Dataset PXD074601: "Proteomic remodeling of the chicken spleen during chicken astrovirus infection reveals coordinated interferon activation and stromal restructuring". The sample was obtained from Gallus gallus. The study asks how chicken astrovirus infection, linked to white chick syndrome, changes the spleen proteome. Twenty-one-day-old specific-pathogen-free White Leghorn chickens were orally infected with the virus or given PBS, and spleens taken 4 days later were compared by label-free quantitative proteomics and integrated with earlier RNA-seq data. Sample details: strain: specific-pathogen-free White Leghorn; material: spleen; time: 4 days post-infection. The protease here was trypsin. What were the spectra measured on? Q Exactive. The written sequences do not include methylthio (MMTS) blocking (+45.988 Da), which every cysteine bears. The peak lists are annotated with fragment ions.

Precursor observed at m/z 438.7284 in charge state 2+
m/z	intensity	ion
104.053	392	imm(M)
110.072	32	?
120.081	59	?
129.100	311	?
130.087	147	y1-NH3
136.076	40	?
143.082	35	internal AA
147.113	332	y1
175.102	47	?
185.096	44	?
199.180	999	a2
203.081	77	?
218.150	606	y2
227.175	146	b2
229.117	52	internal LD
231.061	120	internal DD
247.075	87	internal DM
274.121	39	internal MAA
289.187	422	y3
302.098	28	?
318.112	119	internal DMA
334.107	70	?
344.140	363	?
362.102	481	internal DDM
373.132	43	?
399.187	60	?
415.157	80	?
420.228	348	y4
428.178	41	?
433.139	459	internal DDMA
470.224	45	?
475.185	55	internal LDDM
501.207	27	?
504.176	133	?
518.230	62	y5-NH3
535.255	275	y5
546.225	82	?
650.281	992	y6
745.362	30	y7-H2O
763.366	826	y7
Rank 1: ILDDMAAK 0.99
PTMs: none
Elemental formula: C37H65N9O13S
Calculated mass: 875.4423 Da
Precursor mass error: -0.0 ppm
Share of listed intensity explained: 82%
Bond coverage: 7 of 7
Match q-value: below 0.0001
Source protein: Pro-glucagon (GCG, P68259)
Taxon: Gallus gallus
Measured neutral mass: 875.442 Da